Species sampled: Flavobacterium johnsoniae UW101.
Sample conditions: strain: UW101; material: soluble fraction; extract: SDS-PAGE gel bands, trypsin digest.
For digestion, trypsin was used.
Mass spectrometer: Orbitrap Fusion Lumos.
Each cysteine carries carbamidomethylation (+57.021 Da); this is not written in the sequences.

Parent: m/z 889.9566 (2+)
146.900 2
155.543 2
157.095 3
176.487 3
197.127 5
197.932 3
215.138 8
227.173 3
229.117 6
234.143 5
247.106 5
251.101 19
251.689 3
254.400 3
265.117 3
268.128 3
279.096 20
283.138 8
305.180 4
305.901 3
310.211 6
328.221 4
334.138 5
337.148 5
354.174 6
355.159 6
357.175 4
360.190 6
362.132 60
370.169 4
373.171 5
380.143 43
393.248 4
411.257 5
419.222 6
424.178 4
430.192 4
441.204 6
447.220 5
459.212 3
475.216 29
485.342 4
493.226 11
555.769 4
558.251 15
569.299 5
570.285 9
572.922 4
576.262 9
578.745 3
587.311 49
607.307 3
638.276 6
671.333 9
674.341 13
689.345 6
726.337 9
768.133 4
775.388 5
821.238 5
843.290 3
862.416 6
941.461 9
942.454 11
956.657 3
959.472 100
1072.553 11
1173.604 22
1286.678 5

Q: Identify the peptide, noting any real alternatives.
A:
* DYTLITLPSTSPANASK | 0.99

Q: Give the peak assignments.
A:
- internal TL-H2O, 197.127
- internal TL, 215.138
- internal LI, 227.173
- y2, 234.143
- internal YT-H2O, 247.106
- a2, 251.101
- internal YT, 265.117
- b2, 279.096
- internal PAN, 283.138
- y3, 305.180
- internal TLI-H2O, 310.211
- internal TLI, 328.221
- internal PANA, 354.174
- internal TSPA, 357.175
- b3-H2O, 362.132
- internal SPAN, 370.169
- internal PSTS, 373.171
- b3, 380.143
- y4, 419.222
- internal PANAS, 441.204
- b4-H2O, 475.216
- b4, 493.226
- y6-H2O, 569.299
- y6-NH3, 570.285
- y6, 587.311
- y7, 674.341
- b6-H2O, 689.345
- y8, 775.388
- y9, 862.416
- y10-H2O, 941.461
- y10-NH3, 942.454
- y10, 959.472
- y11, 1072.553
- y12, 1173.604
- y13, 1286.678

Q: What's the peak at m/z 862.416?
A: m/z 862.416 is due to y9, that is, the last 9 residues (STSPANASK), charge 1+.

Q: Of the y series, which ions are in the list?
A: y2, y3, y4, y6, y7, y8, y9, y10, y11, y12 and y13.